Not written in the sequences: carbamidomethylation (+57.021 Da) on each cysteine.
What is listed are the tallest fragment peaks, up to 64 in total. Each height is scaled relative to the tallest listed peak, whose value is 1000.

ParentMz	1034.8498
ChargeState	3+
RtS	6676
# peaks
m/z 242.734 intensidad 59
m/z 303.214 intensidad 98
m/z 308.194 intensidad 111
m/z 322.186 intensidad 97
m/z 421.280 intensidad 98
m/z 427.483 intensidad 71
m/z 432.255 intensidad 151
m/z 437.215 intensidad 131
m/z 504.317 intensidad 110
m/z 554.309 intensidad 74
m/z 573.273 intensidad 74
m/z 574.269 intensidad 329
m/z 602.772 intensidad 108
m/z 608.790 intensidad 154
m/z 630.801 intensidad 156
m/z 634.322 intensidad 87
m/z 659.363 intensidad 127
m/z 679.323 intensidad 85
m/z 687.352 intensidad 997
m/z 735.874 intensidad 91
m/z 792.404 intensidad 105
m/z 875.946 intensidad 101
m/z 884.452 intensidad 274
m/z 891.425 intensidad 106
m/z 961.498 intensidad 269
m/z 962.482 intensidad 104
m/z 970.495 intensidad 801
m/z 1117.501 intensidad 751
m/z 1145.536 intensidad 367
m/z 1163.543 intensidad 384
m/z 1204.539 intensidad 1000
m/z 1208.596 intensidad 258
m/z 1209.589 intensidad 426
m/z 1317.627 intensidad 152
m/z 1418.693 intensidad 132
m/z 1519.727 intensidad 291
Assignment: AHLDHIPDYTPPLLTTISPEQESDERK (0.99)
Chemical formula: C136H212N36O47 | Theoretical neutral mass: 3101.5306 Da | Protein match: CLK4-associating serine/arginine rich protein (CLASRP, Q8N2M8) | Residues: 84-110 | Observed mass: 3101.528 Da
Peak annotations:
303.214: y2
308.194: internal PPL
322.186: b3
421.280: internal PPLL
432.255: y3
437.215: b4
573.273: b10-H2O^2+
574.269: b5
602.772: y10^2+
630.801: b11^2+
634.322: y5
659.363: a6
679.323: b12^2+
687.352: b6
735.874: b13^2+
792.404: b14^2+
884.452: b16-H2O^2+
891.425: y7
961.498: y17-H2O^2+
970.495: y17^2+
1117.501: y9
1145.536: b10-H2O
1163.543: b10
1204.539: y10
1208.596: y21^2+
1317.627: y11
1418.693: y12
1519.727: y13

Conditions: Species of origin: Homo sapiens. Protease used: trypsin. Fragmentation: HCD.